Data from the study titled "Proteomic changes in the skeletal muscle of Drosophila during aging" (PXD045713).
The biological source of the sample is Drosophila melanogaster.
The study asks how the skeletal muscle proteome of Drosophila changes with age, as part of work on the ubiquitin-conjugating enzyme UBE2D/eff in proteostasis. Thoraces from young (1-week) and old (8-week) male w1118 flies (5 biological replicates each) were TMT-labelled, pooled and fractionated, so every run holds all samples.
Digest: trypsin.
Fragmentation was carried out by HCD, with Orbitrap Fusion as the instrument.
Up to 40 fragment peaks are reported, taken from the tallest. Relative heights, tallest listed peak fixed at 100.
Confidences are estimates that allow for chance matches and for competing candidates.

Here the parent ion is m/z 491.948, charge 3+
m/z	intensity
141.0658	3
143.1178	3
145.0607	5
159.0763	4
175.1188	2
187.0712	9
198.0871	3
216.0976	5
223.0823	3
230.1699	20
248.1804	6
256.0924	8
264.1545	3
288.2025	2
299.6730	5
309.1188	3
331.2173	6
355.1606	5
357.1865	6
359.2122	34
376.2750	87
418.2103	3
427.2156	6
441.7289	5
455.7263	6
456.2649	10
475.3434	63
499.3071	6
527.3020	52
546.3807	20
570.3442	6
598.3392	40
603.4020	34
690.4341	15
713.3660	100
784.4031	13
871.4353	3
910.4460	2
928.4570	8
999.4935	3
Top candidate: [+229.1629]-EPAADASGAVK[+229.1629]
ID confidence: 99%
Other candidates: -
Modified residues: a TMT 6/10/11-plex tag on the N-terminus and a TMT 6/10/11-plex tag on K11 | Elemental formula: C58[13C]8H110N14[15N]2O21 | Calculated mass: 1472.8241 Da | Backbone bonds with an ion: 10 of 10 | Observed mass: 1472.822 Da
Interpreted peaks: 376.2750 is y1; 475.3434 is y2; 546.3807 is y3; 603.4020 is y4; 690.4341 is y5; 359.2122 is b1; 456.2649 is b2; 527.3020 is b3; 598.3392 is b4; 713.3660 is b5; 784.4031 is b6; 871.4353 is b7; 928.4570 is b8; 999.4935 is b9; 910.4460 is b8-18; 331.2173 is a1; 499.3071 is a3; 570.3442 is a4; 141.0658 is internal AS-18; 145.0607 is internal SG; 159.0763 is internal AS; 187.0712 is internal AD; 198.0871 is internal ASG-18; 216.0976 is internal ASG; 355.1606 is internal PAAD; 230.1699 is whole tag